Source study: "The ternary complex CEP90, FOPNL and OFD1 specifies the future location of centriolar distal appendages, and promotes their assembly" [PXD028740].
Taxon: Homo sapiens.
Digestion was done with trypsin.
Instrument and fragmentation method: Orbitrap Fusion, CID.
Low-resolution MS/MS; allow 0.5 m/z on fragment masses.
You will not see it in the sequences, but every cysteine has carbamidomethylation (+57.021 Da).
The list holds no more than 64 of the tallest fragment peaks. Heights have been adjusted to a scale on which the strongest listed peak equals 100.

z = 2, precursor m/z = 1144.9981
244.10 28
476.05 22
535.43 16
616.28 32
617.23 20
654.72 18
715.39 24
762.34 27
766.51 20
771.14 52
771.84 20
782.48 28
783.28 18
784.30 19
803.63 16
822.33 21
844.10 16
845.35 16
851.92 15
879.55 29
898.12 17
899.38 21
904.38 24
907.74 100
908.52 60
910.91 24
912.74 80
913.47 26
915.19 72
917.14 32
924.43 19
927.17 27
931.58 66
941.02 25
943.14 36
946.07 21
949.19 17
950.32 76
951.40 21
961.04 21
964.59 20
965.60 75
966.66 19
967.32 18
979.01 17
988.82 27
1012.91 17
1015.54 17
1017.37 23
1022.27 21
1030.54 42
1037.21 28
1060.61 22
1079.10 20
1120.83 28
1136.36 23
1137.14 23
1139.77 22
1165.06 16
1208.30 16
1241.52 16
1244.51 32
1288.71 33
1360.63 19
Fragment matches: 244.10: y2+ +PK; 616.28: y5+ +DEQ; 715.39: y6+ +V; 1030.54: y9+ +DTV; 1244.51: y11+ +DV; 907.74: y16++; 476.05: b5+; 1241.52: b12-H2O+; 1017.37: a10+
Top candidate: SESGDPLDEDDVDTVVDEQPK [highly likely]
Mods: none
Chemical formula: C93H145N23O44
Calculated mass: 2287.9816 Da
Bonds covered: 6 of 20
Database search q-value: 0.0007
Protein match: Isoform 3 of Ligand-dependent corepressor (LCOR, Q96JN0-3)
Protein's organism: Homo sapiens
Neutral mass: 2287.982 Da